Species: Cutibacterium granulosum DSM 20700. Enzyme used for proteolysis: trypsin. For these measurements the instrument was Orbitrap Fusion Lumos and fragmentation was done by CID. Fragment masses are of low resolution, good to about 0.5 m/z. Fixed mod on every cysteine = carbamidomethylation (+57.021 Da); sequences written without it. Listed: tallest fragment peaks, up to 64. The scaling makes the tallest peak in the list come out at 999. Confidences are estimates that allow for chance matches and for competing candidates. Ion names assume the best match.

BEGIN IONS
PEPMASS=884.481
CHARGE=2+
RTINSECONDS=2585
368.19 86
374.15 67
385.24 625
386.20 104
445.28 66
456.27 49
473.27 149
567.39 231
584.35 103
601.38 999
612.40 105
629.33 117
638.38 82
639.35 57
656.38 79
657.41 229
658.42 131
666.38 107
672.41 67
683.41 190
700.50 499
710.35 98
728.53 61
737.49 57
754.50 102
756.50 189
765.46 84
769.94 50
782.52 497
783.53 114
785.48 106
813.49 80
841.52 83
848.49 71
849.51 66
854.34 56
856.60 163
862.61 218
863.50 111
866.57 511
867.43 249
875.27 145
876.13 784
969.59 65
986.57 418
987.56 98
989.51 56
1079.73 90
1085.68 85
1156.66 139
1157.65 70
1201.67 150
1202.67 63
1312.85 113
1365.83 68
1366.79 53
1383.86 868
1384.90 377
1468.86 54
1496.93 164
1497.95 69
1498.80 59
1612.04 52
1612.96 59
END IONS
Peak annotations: [(445.28, "y8^2"), (986.57, "y9 +P"), (1085.68, "y10 +V"), (1156.66, "y11 +A"), (1312.85, "y13 +GV"), (1383.86, "y14 +A"), (1612.04, "y16 +ID"), (385.24, "b3 +RID"), (456.27, "b4 +A"), (612.40, "b6 +GV"), (683.41, "b7 +A"), (782.52, "b8 +V"), (1079.73, "b11 +PTV"), (1496.93, "b15"), (672.41, "y6-NH3"), (969.59, "y9-NH3"), (368.19, "b3-NH3"), (666.38, "b7-NH3"), (765.46, "b8-NH3"), (862.61, "b9-NH3"), (584.35, "a6"), (754.50, "a8"), (1468.86, "a15"), (783.53, "b8 isotope"), (863.50, "b9-NH3 isotope"), (987.56, "y9 isotope"), (1157.65, "y11 isotope"), (1384.90, "y14 isotope"), (1497.95, "b15 isotope"), (1612.96, "y16 isotope")]
Proposed peptide: RIDAGVAVPTVTGQMPR - high
Formula: C75H130N24O23S | Theoretical neutral mass: 1766.9461 Da | Explained intensity: 47% | Cleavages seen: 9 of 16 | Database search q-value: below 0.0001 | Measured neutral mass: 1766.947 Da